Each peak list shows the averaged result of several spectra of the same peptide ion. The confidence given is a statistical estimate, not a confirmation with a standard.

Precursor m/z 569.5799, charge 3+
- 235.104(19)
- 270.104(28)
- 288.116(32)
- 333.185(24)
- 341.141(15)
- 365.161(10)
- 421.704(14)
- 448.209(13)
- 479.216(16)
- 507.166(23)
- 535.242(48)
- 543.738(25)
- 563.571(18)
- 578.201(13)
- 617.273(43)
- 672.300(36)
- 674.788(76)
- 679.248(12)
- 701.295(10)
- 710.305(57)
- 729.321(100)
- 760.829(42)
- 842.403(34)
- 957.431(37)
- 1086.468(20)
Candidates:
  DATADFEDIGHSDSAR (confidence 99%)
Molecular formula: C69H103N21O30
Theoretical neutral mass: 1705.7180 Da
Matched intensity: 94%
Cleavages seen: 12 of 15
Order not shown by the fragments: D1-A2, S14-R16
Fragment annotation:
729.321  y(7)
674.788  y(12)++
710.305  y(13)++
535.242  y(5)
617.273  y(11)++
760.829  y(14)++
957.431  y(9)
672.300  y(6)
842.403  y(8)
288.116  b(3)
270.104  b(3)-H2O
543.738  y(10)++
333.185  y(3)
507.166  internal DFED
1086.468  y(10)
563.571  prec-H2O+++
479.216  y(9)++
341.141  b(4)-H2O
421.704  y(8)++
448.209  y(4)
365.161  y(7)++
701.295  y(13)-H2O++

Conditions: organism=Zea mays. Frag. method: CID.